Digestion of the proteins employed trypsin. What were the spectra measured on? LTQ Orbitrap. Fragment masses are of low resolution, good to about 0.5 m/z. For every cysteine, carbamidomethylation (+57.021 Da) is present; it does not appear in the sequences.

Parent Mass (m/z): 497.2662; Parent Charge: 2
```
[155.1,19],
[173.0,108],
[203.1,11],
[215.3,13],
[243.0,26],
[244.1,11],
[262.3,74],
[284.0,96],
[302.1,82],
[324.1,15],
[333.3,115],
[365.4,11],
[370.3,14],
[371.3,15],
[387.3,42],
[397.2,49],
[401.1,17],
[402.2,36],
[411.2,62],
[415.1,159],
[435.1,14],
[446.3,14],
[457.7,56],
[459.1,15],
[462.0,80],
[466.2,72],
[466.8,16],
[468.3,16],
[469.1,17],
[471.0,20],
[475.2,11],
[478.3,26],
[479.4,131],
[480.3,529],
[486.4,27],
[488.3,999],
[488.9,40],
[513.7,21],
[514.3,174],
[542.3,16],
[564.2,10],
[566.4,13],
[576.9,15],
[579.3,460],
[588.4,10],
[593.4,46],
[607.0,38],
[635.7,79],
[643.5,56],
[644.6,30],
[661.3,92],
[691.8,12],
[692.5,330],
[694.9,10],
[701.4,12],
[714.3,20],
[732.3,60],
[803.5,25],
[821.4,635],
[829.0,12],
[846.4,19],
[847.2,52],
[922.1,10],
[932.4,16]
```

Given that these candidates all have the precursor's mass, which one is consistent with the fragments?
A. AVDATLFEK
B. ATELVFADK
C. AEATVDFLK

B - ATELVFADK.

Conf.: high, 99%
Peaks accounted for:
* 173.0 = b2
* 262.3 = y2
* 284.0 = b3-H2O
* 302.1 = b3
* 333.3 = y3
* 387.3 = a4
* 397.2 = b4-H2O
* 411.2 = y7^2
* 415.1 = b4
* 462.0 = y8^2
* 480.3 = y4
* 486.4 = a5
* 488.3 = precursor-H2O^2
* 514.3 = b5
* 579.3 = y5
* 643.5 = b6-H2O
* 644.6 = b6-H2O iso1
* 661.3 = b6
* 692.5 = y6
* 714.3 = b7-H2O
* 732.3 = b7
* 803.5 = y7-H2O
* 821.4 = y7
* 847.2 = b8